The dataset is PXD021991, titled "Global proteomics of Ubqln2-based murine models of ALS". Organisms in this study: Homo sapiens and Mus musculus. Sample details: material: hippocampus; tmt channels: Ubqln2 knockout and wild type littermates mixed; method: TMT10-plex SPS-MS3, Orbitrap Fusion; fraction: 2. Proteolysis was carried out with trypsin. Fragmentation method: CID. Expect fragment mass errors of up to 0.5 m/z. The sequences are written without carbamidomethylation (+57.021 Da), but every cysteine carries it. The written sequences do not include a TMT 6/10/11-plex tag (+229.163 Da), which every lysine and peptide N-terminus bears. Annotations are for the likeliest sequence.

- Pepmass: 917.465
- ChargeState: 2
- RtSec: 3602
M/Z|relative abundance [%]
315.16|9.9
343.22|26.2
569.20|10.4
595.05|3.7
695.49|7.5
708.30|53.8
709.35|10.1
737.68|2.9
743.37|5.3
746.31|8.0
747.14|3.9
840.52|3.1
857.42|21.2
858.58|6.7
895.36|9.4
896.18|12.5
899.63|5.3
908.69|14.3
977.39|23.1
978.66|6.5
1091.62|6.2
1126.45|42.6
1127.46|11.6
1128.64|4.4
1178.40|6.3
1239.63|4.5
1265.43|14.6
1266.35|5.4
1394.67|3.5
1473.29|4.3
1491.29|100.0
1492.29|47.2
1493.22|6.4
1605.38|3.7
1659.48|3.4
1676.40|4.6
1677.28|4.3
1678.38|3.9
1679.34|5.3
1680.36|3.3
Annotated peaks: 708.30 -> y_6, 977.39 -> y_9 +PGD, 1178.40 -> y_11 +SN, 1265.43 -> y_12 +S, 1394.67 -> y_13 +E, 746.31 -> y_14++ +P, 343.22 -> b_1 +L, 569.20 -> b_3 +PE, 743.37 -> b_5 +SS, 857.42 -> b_6 +N, 1126.45 -> b_9 +PGD, 1239.63 -> b_10 +L, 840.52 -> b_6-NH3, 315.16 -> a_1, 908.69 -> precursor-H2O++, 709.35 -> y_6 isotope, 858.58 -> b_6 isotope, 1127.46 -> b_9 isotope, 1266.35 -> y_12 isotope
Likeliest peptide: LPESSNPGDLTMTSR
Conf.: 99%
Modified residues: only the fixed ones | Molecular formula: C73[13C]4H129N20[15N]O28S | Theoretical neutral mass: 1832.9141 Da | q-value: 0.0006 | From protein: Transmembrane protein 132B (Tmem132b, F7BAB2) | Residues: 878-892 | Organism: Mus musculus | Residues whose order the peaks leave open: P7-D9, T11-R15